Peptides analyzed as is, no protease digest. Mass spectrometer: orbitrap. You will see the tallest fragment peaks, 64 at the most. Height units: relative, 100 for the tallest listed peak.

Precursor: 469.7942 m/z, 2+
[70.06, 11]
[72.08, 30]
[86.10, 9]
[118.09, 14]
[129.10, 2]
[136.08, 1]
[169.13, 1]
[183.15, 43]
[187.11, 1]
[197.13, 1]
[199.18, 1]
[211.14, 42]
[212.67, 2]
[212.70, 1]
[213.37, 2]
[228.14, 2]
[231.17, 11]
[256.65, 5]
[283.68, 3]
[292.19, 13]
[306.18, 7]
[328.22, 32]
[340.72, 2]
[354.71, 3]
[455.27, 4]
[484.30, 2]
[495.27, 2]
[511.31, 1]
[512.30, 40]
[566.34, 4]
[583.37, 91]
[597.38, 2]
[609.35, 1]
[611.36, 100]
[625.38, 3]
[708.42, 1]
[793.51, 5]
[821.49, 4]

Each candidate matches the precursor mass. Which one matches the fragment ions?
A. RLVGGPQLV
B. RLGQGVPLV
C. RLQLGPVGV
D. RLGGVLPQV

Choose B, RLGQGVPLV.

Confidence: very strong, 99%
Assigned peaks:
b6	611.36
a6	583.37
internal PL-CO	183.15
internal PL	211.14
b5	512.30
y3	328.22
imm. V	72.08
y1	118.09
y2	231.17
imm. L/I	86.10
b6 2+	306.18
b5 2+	256.65
b4	455.27
b7 2+	354.71
a5	484.30
b5-NH3	495.27
b4 2+	228.14
internal VP-CO	169.13
internal VP	197.13
b7	708.42